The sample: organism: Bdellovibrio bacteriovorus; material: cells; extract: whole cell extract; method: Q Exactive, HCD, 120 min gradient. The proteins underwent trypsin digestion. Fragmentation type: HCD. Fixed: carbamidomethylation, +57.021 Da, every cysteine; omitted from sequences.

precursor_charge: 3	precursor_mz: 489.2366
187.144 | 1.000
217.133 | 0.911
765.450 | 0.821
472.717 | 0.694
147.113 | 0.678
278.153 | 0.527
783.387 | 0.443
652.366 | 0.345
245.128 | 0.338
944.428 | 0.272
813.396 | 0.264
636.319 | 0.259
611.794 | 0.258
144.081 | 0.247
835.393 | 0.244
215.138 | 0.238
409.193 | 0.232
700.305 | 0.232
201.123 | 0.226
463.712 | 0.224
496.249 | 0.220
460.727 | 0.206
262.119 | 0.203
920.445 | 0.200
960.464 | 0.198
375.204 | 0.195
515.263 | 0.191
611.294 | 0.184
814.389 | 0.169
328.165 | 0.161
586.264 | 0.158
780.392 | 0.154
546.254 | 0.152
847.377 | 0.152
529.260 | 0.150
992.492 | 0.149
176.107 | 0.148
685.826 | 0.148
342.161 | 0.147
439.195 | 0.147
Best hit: PFTEAHFNLMMK
Estimated probability: 0.99
Modifications: none
Chemical formula: C67H100N16O17S2
Error: -1.0 ppm
Bond coverage: 9 of 11
Order not fixed by the main ion series: P1-F2, T3-E4
Peaks accounted for: 147.11 -> y1, 278.15 -> y2, 409.19 -> y3, 636.32 -> y5, 783.39 -> y6, 920.45 -> y7, 460.73 -> y7²⁺, 496.25 -> y8²⁺, 611.29 -> y10²⁺, 245.13 -> b2, 546.25 -> b5, 342.16 -> b6²⁺, 944.43 -> b8, 472.72 -> b8²⁺, 529.26 -> b9²⁺, 328.17 -> b3-H2O, 463.71 -> b8-H2O²⁺, 586.26 -> b10-NH3²⁺, 217.13 -> a2, 262.12 -> internal-FN, 375.20 -> internal-FNL, 439.20 -> internal-TEAH, 611.79 -> y10²⁺ iso1